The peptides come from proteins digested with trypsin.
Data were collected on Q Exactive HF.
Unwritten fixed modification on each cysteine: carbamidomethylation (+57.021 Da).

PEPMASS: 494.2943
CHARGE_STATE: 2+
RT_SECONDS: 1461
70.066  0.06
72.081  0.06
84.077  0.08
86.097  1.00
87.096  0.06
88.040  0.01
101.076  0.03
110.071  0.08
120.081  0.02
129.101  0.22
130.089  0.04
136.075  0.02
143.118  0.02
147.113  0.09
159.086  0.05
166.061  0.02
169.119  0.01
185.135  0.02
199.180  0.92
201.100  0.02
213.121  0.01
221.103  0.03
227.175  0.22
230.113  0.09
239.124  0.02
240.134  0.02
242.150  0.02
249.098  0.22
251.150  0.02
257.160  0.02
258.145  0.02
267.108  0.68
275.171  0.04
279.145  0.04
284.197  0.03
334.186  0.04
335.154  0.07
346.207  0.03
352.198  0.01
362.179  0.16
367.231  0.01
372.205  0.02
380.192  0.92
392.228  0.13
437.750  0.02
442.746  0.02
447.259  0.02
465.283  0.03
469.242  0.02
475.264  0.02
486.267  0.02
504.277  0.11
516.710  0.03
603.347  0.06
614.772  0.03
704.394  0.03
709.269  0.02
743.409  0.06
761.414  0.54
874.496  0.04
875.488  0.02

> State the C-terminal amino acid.
Lysine, i.e. K.

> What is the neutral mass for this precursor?
Using (m/z − 1.00728) × 2, the mass is 986.574 Da.

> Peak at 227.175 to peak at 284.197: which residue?
With a residue mass of 57.021, glycine (G) matches the gap of 57.022.

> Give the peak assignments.
immonium V 72.081 | immonium L/I 86.097 | y1-18 129.101 | y1 147.113 | a2 199.180 | b2 227.175 | internal GTA 230.113 | y2-18 257.160 | y2-17 258.145 | y2 275.171 | b3 284.197 | y3 346.207 | b4-18 367.231 | y8-18^2 372.205 | y9^2 437.750 | y4 447.259 | y5-18 486.267 | y5 504.277 | y6 603.347 | y7 704.394 | y8-18 743.409 | y8 761.414 | y9 874.496

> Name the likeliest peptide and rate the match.
LIGTVGTAQK 0.99

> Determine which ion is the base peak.
mz=86.097; ion=immonium L/I; description=the immonium ion of leucine or isoleucine

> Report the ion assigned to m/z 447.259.
The m/z 447.259 peak is y4, meaning the last 4 residues (TAQK), charge 1+.